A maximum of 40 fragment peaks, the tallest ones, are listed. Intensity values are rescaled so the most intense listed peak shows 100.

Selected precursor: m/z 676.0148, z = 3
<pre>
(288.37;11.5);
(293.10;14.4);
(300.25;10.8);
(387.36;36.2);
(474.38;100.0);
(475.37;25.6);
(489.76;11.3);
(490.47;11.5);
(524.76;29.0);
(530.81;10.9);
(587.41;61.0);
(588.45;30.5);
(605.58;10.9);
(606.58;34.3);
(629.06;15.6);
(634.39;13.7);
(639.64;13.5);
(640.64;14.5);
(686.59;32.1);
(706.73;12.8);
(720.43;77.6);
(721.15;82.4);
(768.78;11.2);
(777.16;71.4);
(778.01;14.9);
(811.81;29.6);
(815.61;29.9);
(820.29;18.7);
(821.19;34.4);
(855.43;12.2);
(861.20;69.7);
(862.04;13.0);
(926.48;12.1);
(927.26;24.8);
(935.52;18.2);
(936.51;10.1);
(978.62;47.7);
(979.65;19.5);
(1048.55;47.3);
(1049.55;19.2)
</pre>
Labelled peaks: none made
Leading candidate: unassigned
Measured neutral mass: 2025.023 Da

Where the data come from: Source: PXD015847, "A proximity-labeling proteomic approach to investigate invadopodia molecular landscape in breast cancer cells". The sample material stems from Homo sapiens. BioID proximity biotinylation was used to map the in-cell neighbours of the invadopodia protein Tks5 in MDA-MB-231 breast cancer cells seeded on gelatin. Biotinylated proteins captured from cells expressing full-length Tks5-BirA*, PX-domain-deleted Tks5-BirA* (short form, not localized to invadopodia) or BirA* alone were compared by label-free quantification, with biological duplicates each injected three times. Sample details: strain: MDA-MB-231; material: cells; extract: avidin pulldown of biotinylated proteins. The digest was prepared with trypsin. The mass spectrometer was LTQ Orbitrap Velos. Fragments were measured at unit resolution, so match them within 0.5 m/z.